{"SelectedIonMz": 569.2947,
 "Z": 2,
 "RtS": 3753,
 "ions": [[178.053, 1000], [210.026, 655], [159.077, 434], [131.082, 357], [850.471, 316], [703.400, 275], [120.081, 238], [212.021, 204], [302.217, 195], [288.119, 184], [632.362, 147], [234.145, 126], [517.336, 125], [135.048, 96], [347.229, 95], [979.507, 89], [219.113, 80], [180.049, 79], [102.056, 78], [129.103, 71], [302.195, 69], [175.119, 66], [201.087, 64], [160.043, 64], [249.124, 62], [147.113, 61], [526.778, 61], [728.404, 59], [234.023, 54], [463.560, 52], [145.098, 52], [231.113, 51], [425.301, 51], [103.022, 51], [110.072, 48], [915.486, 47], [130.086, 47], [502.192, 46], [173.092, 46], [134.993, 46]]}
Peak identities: 147.113 (y1) | 234.145 (y2) | 347.229 (y3) | 517.336 (y5) | 632.362 (y6) | 703.400 (y7) | 850.471 (y8) | 979.507 (y9) | 159.077 (b2) | 288.119 (b3) | 129.103 (y1-18) | 130.086 (y1-17) | 131.082 (a2) | 173.092 (int. AE-28) | 201.087 (int. AE) | 219.113 (int. FA) | 102.056 (immonium E) | 120.081 (immonium F)
Proposed peptide: SAEFADGLLSK, firm, 99%
Modifications: none
Monoisotopic mass: 1136.5714 Da
Precursor mass error: +3.1 ppm
Matched intensity: 48%
Bond coverage: 8 of 10
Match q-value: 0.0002
Protein: Ligand-dependent nuclear receptor corepressor-like protein (LCORL, Q8N3X6)
Location: 272-282
Organism: Homo sapiens
Neutral mass: 1136.575 Da

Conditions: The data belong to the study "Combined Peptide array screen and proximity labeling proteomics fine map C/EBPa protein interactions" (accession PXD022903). Origin (species): Homo sapiens. Sample conditions: strain: NB4; material: cells; extract: neutravidin pulldown of biotinylated proteins; method: BioID, label-free DDA, Q Exactive HF-X. enzyme=trypsin. Fragmentation | HCD.